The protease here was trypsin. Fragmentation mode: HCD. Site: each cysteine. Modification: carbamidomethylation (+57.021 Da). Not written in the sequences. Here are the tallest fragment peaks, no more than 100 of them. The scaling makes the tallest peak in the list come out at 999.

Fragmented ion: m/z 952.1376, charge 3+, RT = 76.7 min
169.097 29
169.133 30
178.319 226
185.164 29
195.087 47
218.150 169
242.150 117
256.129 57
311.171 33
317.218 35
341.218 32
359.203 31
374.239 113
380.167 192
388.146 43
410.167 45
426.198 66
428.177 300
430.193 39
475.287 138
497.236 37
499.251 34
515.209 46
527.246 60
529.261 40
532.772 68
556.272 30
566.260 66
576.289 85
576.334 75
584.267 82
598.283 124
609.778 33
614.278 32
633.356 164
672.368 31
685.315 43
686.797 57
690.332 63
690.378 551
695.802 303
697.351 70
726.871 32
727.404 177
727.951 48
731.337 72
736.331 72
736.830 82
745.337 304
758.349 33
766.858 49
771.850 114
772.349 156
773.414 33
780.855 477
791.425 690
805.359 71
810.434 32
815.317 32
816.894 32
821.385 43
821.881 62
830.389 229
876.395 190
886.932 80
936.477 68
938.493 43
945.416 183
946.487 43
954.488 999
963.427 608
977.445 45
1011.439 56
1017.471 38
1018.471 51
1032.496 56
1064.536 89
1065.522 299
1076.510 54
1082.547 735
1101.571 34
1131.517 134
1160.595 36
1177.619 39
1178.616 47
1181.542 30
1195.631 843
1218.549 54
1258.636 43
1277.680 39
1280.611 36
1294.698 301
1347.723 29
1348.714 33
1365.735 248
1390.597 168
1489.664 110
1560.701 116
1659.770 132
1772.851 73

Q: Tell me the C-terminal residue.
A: It is lysine (K).

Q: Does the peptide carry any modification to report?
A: No, none to report.

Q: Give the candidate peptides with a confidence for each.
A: GHGQPVNDASPASGDVAVLQYTGGTTGVAK - confident, 99%

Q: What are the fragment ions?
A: 218.15 y2, 317.22 y3, 374.24 y4, 475.29 y5, 576.33 y6, 633.36 y7, 690.38 y8, 791.43 y9, 954.49 y10, 1082.55 y11, 1195.63 y12, 1294.70 y13, 1365.74 y14, 946.49 y20^2, 195.09 b2, 380.17 b4, 576.29 b6, 690.33 b7, 805.36 b8, 876.40 b9, 963.43 b10, 1131.52 b12, 566.26 b12^2, 1218.55 b13, 609.78 b13^2, 1390.60 b15, 695.80 b15^2, 1489.66 b16, 745.34 b16^2, 1560.70 b17, 780.86 b17^2, 1659.77 b18, 830.39 b18^2, 1772.85 b19, 886.93 b19^2, 1032.50 b21^2, 672.37 y8-H2O, 773.41 y9-H2O, 936.48 y10-H2O, 1064.54 y11-H2O, 1065.52 y11-NH3, 532.77 y11-H2O^2, 1177.62 y12-H2O, 1277.68 y13-NH3, 1347.72 y14-H2O, 1348.71 y14-NH3, 945.42 b10-H2O, 686.80 b15-H2O^2, 736.33 b16-H2O^2, 736.83 b16-NH3^2, 771.85 b17-H2O^2, 772.35 b17-NH3^2, 821.39 b18-H2O^2, 821.88 b18-NH3^2, 169.10 int PA, 242.15 int LQ, 256.13 int ASP, 311.17 int PVN, 341.22 int VLQ, 388.15 int NDAS, 426.20 int PVND, 428.18 int PASGD, 497.24 int PVNDA, 527.25 int PASGDV, 584.27 int PVNDAS, 1178.62 y12-H2O M+1

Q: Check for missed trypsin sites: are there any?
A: Missed sites: 0.

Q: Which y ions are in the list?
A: y2, y3, y4, y5, y6, y7, y8, y9, y10, y11, y12, y13, y14 and y20.

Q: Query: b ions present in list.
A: b2, b4, b6, b7, b8, b9, b10, b12, b13, b15, b16, b17, b18, b19 and b21.